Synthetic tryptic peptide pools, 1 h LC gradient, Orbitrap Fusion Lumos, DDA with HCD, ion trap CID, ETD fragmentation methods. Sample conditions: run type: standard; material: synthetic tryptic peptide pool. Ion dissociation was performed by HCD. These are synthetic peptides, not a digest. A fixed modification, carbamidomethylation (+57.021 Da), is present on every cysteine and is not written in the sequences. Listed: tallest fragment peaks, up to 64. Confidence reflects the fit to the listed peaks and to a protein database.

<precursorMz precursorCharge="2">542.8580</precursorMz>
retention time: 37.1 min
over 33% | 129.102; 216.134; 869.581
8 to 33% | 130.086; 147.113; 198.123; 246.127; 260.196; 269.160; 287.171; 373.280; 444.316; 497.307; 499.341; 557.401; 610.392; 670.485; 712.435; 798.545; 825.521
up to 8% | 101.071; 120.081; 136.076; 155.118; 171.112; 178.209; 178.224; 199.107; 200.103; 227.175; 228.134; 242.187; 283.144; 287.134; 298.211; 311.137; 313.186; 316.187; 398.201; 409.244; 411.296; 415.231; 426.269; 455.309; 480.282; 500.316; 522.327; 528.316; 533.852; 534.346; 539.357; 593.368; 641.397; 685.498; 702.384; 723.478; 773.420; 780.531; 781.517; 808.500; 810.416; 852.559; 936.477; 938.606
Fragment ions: 147.11: y1 +K, 260.20: y2 +L, 373.28: y3 +L, 444.32: y4 +A, 557.40: y5 +L, 670.49: y6 +I, 798.55: y7 +Q, 869.58: y8 +A, 499.34: y9++ +K, 216.13: b2 +SK, 287.17: b3 +A, 415.23: b4 +Q, 528.32: b5 +I, 641.40: b6 +L, 712.44: b7 +A, 825.52: b8 +L, 938.61: b9 +L, 129.10: y1-H2O, 130.09: y1-NH3, 242.19: y2-H2O, 781.52: y7-NH3, 852.56: y8-NH3, 198.12: b2-H2O, 199.11: b2-NH3, 269.16: b3-H2O, 398.20: b4-NH3, 500.32: a5, 533.85: p-H2O++, 534.35: p-NH3++, 200.10: internal AQ, 227.18: internal IL, 298.21: internal ILA, 313.19: internal AQI, 411.30: internal ILAL, 426.27: internal AQIL, 101.07: imm Q
Best match: SKAQILALLK, probability 99%
Mods: none; Molecular formula: C50H93N13O13; Calculated monoisotopic mass: 1083.7016 Da; Precursor mass error: -0.1 ppm; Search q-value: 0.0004; Observed mass: 1083.701 Da; Order not fixed by the main ion series: none